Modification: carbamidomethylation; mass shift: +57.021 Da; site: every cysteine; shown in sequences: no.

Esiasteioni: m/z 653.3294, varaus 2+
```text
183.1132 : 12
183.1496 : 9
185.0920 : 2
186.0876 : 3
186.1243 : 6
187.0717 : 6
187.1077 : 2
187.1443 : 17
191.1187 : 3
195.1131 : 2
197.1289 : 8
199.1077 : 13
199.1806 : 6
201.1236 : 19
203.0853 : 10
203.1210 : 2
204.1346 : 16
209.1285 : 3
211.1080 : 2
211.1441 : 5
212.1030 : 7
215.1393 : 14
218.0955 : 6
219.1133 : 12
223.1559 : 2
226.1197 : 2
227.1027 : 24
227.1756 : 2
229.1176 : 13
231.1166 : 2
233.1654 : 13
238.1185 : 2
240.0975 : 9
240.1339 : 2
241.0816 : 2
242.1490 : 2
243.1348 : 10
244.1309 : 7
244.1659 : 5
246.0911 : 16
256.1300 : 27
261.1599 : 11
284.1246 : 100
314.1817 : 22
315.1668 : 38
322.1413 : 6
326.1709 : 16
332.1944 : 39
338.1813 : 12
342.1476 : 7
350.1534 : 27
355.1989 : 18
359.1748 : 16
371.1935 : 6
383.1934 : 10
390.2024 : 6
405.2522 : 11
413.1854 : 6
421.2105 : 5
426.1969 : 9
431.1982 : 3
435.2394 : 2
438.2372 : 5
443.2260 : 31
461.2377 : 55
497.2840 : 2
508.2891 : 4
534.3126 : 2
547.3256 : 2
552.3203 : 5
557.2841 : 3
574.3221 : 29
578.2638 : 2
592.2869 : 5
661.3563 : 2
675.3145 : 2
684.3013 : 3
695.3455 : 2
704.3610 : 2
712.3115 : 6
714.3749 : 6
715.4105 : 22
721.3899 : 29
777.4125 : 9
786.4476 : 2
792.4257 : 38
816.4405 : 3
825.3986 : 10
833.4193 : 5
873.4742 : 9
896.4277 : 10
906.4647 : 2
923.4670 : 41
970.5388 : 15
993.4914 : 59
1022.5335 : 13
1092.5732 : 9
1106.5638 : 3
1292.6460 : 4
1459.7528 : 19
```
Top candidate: GPEVMAFIEQGK
Reliability: almost certain, 99%
Molecular formula: C58H92N14O18S; Theoretical neutral mass: 1304.6435 Da; Bonds covered: 8 of 11; From protein: Tyrosine-protein kinase ZAP-70 (ZAP70, P43403); Position in protein: 545-556; Observed mass: 1304.644 Da; Order not fixed by the main ion series: G1-E3, G11-K12
Interpreted peaks: 204.13 -> y2, 332.19 -> y3, 461.24 -> y4, 574.32 -> y5, 721.39 -> y6, 792.43 -> y7, 923.47 -> y8, 1022.53 -> y9, 284.12 -> b3, 383.19 -> b4, 186.12 -> y2-H2O, 187.11 -> y2-NH3, 314.18 -> y3-H2O, 315.17 -> y3-NH3, 443.23 -> y4-H2O, 704.36 -> y6-NH3, 256.13 -> a3, 355.20 -> a4, 186.09 -> internal QG, 191.12 -> internal AF-CO, 199.11 -> internal PE-CO, 201.12 -> internal EV-CO, 203.09 -> internal MA, 203.12 -> internal VM-CO, 211.11 -> internal EV-H2O, 215.14 -> internal IE-CO, 219.11 -> internal AF, 227.10 -> internal PE, 229.12 -> internal EV, 231.12 -> internal VM, 233.17 -> internal FI-CO, 243.13 -> internal IE, 261.16 -> internal FI, 326.17 -> internal PEV, 350.15 -> internal MAF, 371.19 -> internal IEQ, 390.20 -> internal FIE, 431.20 -> internal EVMA, 675.31 -> internal PEVMAF

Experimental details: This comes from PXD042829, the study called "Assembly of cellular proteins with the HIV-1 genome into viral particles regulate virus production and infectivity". This sample is of Homo sapiens origin. Recorded for this sample: strain: SupT1; material: whole-cell lysate; dataset: whole-cell proteome. Cleavage enzyme: trypsin. These spectra were measured on Q Exactive. Peaks come from MaxQuant's processed lists, in which most multiply charged fragments are given as 1+.